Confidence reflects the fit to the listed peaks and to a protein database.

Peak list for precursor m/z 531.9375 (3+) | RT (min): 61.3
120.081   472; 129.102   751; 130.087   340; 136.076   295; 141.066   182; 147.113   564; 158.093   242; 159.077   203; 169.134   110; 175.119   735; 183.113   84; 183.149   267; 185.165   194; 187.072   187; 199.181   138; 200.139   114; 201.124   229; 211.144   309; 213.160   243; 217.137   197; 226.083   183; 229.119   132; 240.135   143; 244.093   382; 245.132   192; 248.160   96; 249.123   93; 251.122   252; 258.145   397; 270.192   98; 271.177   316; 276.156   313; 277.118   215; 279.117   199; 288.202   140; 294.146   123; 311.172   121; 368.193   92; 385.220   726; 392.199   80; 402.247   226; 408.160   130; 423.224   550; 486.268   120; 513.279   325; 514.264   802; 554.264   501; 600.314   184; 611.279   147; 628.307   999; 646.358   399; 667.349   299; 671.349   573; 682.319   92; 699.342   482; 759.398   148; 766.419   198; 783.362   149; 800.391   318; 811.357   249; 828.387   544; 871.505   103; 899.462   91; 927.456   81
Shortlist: {"RLDENAEVIMFEK": "almost certain"}
Modifications: none | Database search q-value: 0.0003 | Species: Treponema denticola | Order not shown by the fragments: R1-L2
Peaks accounted for: b5 (628.307), b4 (514.264), y1-H2O (129.102), b3 (385.220), a6 (671.349), y1 (147.113), y3 (423.224), b7 (828.387), y4 (554.264), b6 (699.342), F immonium (120.081), y2-H2O (258.145), int(EN) (244.093), y1-NH3 (130.087), a7 (800.391), y2 (276.156), y5 (667.349), int(MF-CO) (251.122), b7-NH3 (811.357), int(VI) (213.160), int(LD-CO) (201.124), int(FE) (277.118), int(MF) (279.117), y6 (766.419), int(IM-CO) (217.137), int(VI-CO) (185.165), int(IM) (245.132), a5 (600.314), int(EN-H2O) (226.083), b5-NH3 (611.279), int(LD) (229.119), int(MFE) (408.160), a4 (486.268), b2 (270.192), b4-NH3^2 (249.123), b6-NH3 (682.319), b3-NH3 (368.193), a8 (899.462), b8 (927.456), int(IMF) (392.199)

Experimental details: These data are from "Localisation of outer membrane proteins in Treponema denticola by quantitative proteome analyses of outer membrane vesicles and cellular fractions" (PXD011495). Taxon: Treponema denticola ATCC 35405. Protease for the digest: trypsin. Acquisition details: instrument Q Exactive, fragmentation HCD.